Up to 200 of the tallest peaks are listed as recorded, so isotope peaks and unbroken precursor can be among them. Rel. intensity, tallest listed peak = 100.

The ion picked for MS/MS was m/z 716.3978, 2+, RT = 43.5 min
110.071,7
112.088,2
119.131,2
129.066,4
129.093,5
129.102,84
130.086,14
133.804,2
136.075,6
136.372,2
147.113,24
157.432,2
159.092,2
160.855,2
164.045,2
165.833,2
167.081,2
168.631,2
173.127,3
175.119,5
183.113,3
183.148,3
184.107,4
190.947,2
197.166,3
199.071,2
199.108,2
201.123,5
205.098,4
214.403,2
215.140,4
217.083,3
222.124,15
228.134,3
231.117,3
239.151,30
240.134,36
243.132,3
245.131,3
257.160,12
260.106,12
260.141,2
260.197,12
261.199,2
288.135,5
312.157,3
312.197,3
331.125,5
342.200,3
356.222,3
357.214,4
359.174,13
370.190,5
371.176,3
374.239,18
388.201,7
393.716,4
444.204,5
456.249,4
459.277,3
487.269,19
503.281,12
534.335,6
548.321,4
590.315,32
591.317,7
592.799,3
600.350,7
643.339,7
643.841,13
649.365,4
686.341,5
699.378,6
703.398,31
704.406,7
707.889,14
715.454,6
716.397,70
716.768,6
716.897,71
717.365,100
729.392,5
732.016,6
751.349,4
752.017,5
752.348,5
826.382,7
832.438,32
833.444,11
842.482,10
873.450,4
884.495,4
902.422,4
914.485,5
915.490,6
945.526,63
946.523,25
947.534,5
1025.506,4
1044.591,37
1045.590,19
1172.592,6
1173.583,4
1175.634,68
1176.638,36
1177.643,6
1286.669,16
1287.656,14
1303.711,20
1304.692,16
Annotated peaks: 147.113: y1 +K, 260.197: y2 +L, 374.239: y3 +N, 503.281: y4 +E, 590.315: y5 +S, 703.398: y6 +L, 832.438: y7 +E, 945.526: y8 +L, 1044.591: y9 +V, 1175.634: y10 +M, 257.160: b2 +KQ, 388.201: b3 +M, 487.269: b4 +V, 600.350: b5 +L, 729.392: b6 +E, 842.482: b7 +L, 1172.592: b10 +SEN, 643.339: b11++ +L, 129.102: y1-H2O, 130.086: y1-NH3, 357.214: y3-NH3, 1286.669: y11-NH3, 643.841: y11-NH3++, 239.151: b2-H2O, 240.134: b2-NH3, 370.190: b3-H2O, 371.176: b3-NH3, 456.249: b8-H2O++, 459.277: a4, 707.889: prec-NH3++, 716.397: prec++, 173.127: internal LS-CO, 183.113: internal LS-H2O, 199.071: internal SE-H2O, 201.123: internal LS, 215.140: internal LE-CO, 217.083: internal SE, 228.134: internal NL, 231.117: internal MV, 243.132: internal LE, 260.106: internal QM, 331.125: internal SEN, 342.200: internal VLE, 359.174: internal QMV, 261.199: y2 isotope, 591.317: y5 isotope, 704.406: y6 isotope, 716.897: prec++ isotope, 833.444: y7 isotope, 946.523: y8 isotope, 947.534: y8 2nd isotope, 1045.590: y9 isotope, 1176.638: y10 isotope, 1177.643: y10 2nd isotope
Likeliest peptide: KQMVLELSENLK (99%)
Elemental formula: C62H110N16O20S

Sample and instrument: The sample material stems from Homo sapiens. Acquired with HCD fragmentation.